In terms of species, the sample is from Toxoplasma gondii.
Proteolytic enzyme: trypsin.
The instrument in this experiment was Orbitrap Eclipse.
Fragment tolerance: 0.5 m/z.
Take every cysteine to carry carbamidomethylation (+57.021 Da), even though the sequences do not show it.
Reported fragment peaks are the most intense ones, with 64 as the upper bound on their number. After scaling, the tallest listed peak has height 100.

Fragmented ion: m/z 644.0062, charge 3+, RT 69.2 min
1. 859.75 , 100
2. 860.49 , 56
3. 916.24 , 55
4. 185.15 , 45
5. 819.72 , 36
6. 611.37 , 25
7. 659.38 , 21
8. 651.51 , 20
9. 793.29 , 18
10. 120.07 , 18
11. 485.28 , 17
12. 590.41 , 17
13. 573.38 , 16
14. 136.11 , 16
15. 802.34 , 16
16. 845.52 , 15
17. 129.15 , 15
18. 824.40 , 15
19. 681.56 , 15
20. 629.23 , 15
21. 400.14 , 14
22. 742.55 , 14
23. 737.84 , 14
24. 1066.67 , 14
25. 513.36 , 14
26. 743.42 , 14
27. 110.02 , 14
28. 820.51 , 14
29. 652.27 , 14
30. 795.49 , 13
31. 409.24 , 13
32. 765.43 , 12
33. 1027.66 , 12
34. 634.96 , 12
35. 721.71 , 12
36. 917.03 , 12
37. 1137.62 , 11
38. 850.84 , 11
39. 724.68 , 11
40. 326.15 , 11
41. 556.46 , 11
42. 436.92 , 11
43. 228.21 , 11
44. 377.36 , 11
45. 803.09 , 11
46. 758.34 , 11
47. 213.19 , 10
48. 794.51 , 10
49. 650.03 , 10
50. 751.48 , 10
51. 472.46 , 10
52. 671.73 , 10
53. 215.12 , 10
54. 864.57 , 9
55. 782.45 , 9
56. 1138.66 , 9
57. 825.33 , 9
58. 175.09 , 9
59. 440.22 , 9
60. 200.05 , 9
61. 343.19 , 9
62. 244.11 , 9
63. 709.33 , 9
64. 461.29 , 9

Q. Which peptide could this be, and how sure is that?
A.
  VLDQLSHALEAYETGKR [99%]

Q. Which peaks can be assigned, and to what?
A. imm(H) 110.02; imm(Y) 136.11; y1 175.09; a2 185.15; b2 213.19; y3-NH3 343.19; y6 2+ 377.36; y4 461.29; y5-NH3 or y15 3+ 573.38; y5 590.41; y12 2+ 681.56; y13 2+ 737.84; y14 2+ 802.34; y7 824.40; y7 isotope 825.33; y15 2+ 859.75; b8 864.57; y16 2+ 916.24; y9 1066.67; y10 1137.62; y10 isotope 1138.66

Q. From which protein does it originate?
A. Adaptin c-terminal domain-containing protein (TGME49_272600, S8F1V8), residues 136 to 152.

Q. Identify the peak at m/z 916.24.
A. At m/z 916.24 the ion is y16 2+, which denotes the last 16 residues (LDQLSHALEAYETGKR), charge 2+.